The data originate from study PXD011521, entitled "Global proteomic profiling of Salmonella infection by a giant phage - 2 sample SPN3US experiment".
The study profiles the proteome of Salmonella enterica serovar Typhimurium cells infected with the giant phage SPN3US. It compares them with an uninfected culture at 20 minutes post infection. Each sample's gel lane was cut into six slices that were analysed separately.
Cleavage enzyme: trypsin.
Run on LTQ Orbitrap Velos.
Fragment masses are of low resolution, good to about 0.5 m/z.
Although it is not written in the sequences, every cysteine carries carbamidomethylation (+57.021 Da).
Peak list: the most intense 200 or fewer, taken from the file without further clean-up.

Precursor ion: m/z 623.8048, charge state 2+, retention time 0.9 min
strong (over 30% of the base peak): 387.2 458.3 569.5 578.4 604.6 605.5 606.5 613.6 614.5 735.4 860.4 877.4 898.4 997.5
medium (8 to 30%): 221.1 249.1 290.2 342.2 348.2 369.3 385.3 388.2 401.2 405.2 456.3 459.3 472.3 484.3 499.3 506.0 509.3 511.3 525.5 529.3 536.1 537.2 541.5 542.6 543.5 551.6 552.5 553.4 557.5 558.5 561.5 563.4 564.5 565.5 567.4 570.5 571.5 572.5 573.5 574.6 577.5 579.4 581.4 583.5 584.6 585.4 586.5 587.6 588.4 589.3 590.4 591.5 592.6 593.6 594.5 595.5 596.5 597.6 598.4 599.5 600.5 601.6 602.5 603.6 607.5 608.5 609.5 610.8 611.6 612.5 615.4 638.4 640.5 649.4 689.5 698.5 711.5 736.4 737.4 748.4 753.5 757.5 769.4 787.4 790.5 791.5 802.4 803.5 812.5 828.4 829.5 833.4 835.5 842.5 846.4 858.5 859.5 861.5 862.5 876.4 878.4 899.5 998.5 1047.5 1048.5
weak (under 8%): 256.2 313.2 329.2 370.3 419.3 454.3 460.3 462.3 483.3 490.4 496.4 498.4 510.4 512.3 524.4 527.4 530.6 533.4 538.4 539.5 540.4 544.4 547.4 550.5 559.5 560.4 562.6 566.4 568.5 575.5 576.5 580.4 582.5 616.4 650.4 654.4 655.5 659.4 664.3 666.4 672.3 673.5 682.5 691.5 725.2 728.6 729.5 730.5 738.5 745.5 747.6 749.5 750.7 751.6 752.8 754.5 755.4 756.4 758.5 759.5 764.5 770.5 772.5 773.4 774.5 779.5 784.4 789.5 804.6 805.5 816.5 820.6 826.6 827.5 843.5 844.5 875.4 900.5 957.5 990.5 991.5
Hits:
#1 AQGIEVLMDDR: 0.99
PTMs: none
Mass error: -5.8 ppm
Matched intensity: 10%
Bonds covered: 8 of 10
Measured neutral mass: 1245.595 Da
Residues the ladder does not order: A1-Q2, D10-R11
Fragment matches:
  290.2 y2
  342.2 a4
  405.2 y3
  499.3 b5
  536.1 y4
  537.2 y4+i
  598.4 b6
  649.4 y5
  650.4 y5+i
  711.5 b7
  748.4 y6
  749.5 y6+i
  842.5 b8
  877.4 y7
  878.4 y7+i
  957.5 b9
  990.5 y8
  1047.5 y9
  1048.5 y9+i